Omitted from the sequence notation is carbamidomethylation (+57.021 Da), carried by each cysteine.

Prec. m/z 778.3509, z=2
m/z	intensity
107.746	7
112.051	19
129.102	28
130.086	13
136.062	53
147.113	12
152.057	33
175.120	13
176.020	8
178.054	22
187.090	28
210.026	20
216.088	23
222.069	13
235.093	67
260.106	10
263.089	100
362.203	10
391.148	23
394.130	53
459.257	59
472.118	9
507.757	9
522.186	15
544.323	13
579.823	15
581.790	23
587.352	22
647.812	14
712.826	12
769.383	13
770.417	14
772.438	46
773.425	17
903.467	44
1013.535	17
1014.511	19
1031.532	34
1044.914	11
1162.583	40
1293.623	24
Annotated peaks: 147.113 y1; 362.203 y3; 459.257 y4; 587.352 y5; 772.438 y7; 903.467 y8; 1031.532 y9; 1162.583 y10; 581.790 y10^2; 1293.623 y11; 712.826 y12^2; 263.089 b2; 394.130 b3; 129.102 y1-18; 130.086 y1-17; 1014.511 y9-17; 507.757 y9-17^2; 235.093 a2; 260.106 internal-MQ; 391.148 internal-MMQ; 522.186 internal-MMMQ
Proposed sequence: MMMMQMGQKPSQK
Match confidence: secure
PTMs: none
Molecular formula: C62H110N18O18S5
Calculated monoisotopic mass: 1554.6849 Da
Precursor mass error: +1.5 ppm
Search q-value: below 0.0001
Source protein: UPF0154 protein SAV1343 (SAV1343, P67290)
Taxon: Staphylococcus aureus
Neutral mass: 1554.687 Da
Residues the ladder does not order: G7-Q8, S11-Q12

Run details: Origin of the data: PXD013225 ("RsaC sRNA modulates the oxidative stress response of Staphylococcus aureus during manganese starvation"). Derived from Staphylococcus aureus. Recorded for this sample: material: cytoplasmic proteins; method: label-free nanoLC-MS/MS. Digestion: trypsin.